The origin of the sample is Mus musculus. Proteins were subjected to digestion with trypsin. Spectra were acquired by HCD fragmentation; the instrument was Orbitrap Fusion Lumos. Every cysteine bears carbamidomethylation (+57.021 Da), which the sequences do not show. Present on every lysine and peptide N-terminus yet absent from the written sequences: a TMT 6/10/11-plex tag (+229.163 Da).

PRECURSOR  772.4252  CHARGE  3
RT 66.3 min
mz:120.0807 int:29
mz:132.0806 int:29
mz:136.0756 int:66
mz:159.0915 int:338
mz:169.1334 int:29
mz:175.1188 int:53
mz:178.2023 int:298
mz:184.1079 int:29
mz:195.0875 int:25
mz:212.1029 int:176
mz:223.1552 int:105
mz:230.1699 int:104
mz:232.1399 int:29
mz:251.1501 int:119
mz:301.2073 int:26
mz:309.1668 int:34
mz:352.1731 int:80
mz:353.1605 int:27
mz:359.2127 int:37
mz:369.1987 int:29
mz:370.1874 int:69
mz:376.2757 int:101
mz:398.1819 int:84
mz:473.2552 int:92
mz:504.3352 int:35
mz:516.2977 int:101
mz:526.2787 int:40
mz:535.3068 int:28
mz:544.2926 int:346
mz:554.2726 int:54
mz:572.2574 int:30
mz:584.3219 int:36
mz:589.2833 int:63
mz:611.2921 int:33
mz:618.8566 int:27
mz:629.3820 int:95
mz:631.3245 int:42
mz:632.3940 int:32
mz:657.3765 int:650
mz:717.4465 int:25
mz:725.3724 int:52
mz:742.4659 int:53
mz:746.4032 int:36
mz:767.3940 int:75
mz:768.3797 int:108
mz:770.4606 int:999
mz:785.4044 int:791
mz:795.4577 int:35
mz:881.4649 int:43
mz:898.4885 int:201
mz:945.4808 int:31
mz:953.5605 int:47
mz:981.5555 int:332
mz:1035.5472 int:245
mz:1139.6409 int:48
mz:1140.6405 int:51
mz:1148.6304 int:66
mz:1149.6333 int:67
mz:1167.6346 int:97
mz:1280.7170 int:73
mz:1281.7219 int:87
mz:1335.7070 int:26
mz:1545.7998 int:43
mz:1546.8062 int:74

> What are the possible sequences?
ENALLPNWLHLPVGYHGR [99%]

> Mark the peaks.
136.0756: imm(Y), 159.0915: imm(W), 175.1188: y1+, 184.1079: internal PN-CO, 195.0875: internal HG, 212.1029: internal PN, 223.1552: internal LH-CO, 230.1699: intact tag, 232.1399: y2+, 251.1501: internal LH, 352.1731: y3-NH3+, 359.2127: b1+, 369.1987: y3+, 398.1819: internal PNW, 473.2552: b2+, 516.2977: a3+, 526.2787: b3-H2O+, 544.2926: b3+, 554.2726: internal PVGYH, 572.2574: y5-NH3+, 589.2833: y5+, 611.2921: internal PVGYHG, 629.3820: a4+, 657.3765: b4+, 742.4659: a5+, 768.3797: y7-NH3+, 770.4606: b5+, 785.4044: y7+, 881.4649: y8-NH3+, 898.4885: y8+, 953.5605: a7+, 981.5555: b7+, 1035.5472: y9+, 1139.6409: a8+, 1140.6405: a8+ 13C, 1148.6304: y10+, 1149.6333: b8-H2O+, 1167.6346: b8+, 1280.7170: b9+, 1281.7219: b9+ 13C, 1545.7998: y13+, 1546.8062: y13+ 13C

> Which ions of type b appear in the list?
b1, b2, b3, b4, b5, b7, b8 and b9.

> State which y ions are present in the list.
y1, y2, y3, y5, y7, y8, y9, y10 and y13.